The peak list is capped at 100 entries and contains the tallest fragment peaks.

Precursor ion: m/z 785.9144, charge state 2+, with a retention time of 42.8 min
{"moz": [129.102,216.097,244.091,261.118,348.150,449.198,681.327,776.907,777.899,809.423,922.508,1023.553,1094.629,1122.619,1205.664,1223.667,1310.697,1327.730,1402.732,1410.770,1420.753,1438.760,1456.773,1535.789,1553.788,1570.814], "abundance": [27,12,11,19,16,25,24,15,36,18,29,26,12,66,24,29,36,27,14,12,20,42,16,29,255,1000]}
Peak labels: y2 = 261.118, y3 = 348.150, y4 = 449.198, b6 = 681.327, b7 = 809.423, b8 = 922.508, b9 = 1023.553, b10 = 1122.619, b11 = 1223.667, b12 = 1310.697, b13 = 1438.760, y2-NH3 = 244.091, b11-H2O = 1205.664, b13-H2O = 1420.753, a10 = 1094.629, a13 = 1410.770, parent-H2O(2+) = 776.907, parent = 1570.814
Likeliest peptide: [Gln->pyro-Glu]-QQGRLDKLTVTSQN, high, 99%
Modified residues: cyclisation to pyroglutamate on the N-terminus; Theoretical neutral mass: 1569.8111 Da; Share of listed intensity explained: 77%; Cleavages seen: 8 of 13; Stretches of unproven order: Q1-D6

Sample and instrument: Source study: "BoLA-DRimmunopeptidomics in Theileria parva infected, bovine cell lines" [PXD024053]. Taxon: Bos taurus. Protease digestion: not performed.